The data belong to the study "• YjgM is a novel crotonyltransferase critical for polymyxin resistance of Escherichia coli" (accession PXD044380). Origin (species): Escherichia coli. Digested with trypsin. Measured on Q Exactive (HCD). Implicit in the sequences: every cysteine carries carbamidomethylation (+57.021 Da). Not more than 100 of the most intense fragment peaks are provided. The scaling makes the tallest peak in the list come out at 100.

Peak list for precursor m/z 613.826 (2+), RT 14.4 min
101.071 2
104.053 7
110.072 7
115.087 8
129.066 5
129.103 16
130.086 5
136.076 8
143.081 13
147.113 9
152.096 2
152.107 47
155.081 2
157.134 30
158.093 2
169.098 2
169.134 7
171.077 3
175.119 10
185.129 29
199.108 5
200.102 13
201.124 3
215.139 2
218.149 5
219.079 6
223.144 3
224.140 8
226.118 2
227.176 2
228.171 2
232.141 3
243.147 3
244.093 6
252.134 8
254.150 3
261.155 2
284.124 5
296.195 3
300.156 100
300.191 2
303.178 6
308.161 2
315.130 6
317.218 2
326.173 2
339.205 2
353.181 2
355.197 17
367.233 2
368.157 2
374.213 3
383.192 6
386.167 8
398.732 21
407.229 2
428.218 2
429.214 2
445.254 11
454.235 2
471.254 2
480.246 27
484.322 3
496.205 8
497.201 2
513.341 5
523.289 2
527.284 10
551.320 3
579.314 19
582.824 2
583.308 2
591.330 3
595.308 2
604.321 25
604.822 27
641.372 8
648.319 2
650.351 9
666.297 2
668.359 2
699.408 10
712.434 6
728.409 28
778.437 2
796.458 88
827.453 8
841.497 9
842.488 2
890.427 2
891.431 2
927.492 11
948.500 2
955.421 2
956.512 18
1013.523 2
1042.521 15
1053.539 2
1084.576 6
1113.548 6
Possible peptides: {"LADMPGEK[Crotonyl]VAK": "very high"}
Formula: C54H91N13O17S; Theoretical neutral mass: 1225.6377 Da; Explained intensity: 53%; Taxon: Escherichia coli; Residues whose order the peaks leave open: G6-E7
What each peak is: 147.113 y1; 218.149 y2; 317.218 y3; 513.341 y4; 699.408 y6; 796.458 y7; 398.732 y7(2+); 927.492 y8; 1042.521 y9; 1113.548 y10; 185.129 b2; 300.156 b3; 129.103 y1-H2O; 130.086 y1-NH3; 201.124 y2-NH3; 300.191 y3-NH3; 778.437 y7-H2O; 157.134 a2; 604.822 parent-H2O(2+); 155.081 internal PG; 284.124 internal PGE; 296.195 internal K[Crotonyl]V; 308.161 internal EK[Crotonyl]-H2O; 326.173 internal EK[Crotonyl]; 367.233 internal K[Crotonyl]VA; 383.192 internal GEK[Crotonyl]; 480.246 internal PGEK[Crotonyl]; 579.314 internal PGEK[Crotonyl]V; 650.351 internal PGEK[Crotonyl]VA; 104.053 imm(M)